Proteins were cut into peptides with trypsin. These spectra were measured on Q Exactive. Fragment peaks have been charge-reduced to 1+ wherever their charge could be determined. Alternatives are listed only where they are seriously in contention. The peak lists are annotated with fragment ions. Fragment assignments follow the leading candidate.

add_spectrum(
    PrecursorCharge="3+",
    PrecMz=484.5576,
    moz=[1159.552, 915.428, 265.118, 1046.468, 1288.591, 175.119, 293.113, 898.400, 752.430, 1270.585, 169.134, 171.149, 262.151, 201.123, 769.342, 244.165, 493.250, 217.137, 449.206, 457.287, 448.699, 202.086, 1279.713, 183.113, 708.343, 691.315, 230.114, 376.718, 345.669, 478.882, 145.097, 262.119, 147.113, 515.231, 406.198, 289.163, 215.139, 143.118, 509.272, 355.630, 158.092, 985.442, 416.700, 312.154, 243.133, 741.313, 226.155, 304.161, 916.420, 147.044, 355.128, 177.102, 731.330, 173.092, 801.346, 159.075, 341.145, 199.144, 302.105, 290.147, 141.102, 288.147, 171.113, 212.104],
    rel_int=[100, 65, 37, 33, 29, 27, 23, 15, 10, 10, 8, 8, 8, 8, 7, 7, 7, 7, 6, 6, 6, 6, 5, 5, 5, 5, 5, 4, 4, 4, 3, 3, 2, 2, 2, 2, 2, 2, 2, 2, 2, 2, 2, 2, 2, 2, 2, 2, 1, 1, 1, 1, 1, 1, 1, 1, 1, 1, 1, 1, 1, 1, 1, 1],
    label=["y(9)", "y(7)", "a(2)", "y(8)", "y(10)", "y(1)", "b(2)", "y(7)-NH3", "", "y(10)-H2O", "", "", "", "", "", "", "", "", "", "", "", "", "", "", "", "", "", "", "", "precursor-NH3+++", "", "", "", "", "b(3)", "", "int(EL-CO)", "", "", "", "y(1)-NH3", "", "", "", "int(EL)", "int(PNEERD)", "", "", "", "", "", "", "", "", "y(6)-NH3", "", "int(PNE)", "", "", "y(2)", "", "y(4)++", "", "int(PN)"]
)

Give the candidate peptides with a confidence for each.
YELMPNEERDR (prob. 99%)

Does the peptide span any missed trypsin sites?
1 altogether: after R9.

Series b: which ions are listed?
b2 and b3.

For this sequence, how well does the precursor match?
Using the theoretical m/z of 484.5576, one obtains an error of -0.1 ppm.